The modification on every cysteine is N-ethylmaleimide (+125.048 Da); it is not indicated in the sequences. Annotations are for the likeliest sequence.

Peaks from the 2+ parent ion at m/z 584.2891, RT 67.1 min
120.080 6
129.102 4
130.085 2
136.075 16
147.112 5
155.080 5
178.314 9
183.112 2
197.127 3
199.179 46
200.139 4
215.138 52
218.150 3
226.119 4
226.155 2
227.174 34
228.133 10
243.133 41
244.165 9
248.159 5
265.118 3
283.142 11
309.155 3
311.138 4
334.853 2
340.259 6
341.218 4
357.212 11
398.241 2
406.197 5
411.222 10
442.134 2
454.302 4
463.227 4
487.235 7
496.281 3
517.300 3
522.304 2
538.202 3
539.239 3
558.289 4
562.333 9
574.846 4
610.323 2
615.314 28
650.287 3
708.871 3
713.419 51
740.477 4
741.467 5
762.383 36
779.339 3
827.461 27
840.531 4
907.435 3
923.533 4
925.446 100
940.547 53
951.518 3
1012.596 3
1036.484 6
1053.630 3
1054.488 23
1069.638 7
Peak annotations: 147.11 -> y1 +K | 248.16 -> y2 +T | 411.22 -> y3 +Y | 558.29 -> y4 +F | 615.31 -> y5 +G | 762.38 -> y6 +F | 925.45 -> y7 +Y | 463.23 -> y7++ | 1054.49 -> y8 +E | 243.13 -> b2 +LE | 406.20 -> b3 +Y | 129.10 -> y1-H2O | 130.09 -> y1-NH3 | 907.44 -> y7-H2O | 1036.48 -> y8-H2O | 215.14 -> a2 | 265.12 -> int. YT | 283.14 -> int. YF-CO | 311.14 -> int. YF | 120.08 -> imm(F) | 136.08 -> imm(Y)
Best candidate: LEYFGFYTK
Match probability: 99%
Modifications: none
Elemental formula: C59H78N10O15
Calculated monoisotopic mass: 1166.5648 Da
Precursor error: -1.0 ppm
Intensity explained: 50%
Backbone bonds with an ion: 8 of 8
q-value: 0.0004
Measured neutral mass: 1166.564 Da
Order not shown by the fragments: none

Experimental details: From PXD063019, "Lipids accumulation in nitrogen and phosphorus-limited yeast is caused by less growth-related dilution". Organisms in this study: Yarrowia lipolytica and Rhodotorula toruloides. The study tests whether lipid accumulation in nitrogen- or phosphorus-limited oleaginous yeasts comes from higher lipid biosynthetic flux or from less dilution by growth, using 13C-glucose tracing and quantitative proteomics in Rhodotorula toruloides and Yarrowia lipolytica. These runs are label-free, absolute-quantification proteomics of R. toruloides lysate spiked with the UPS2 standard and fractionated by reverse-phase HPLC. Conditions of this sample: strain: IFO0880; material: cells; method: label-free data-dependent acquisition, Orbitrap Fusion Lumos. Protease used: trypsin. For these spectra the fragmentation method was HCD.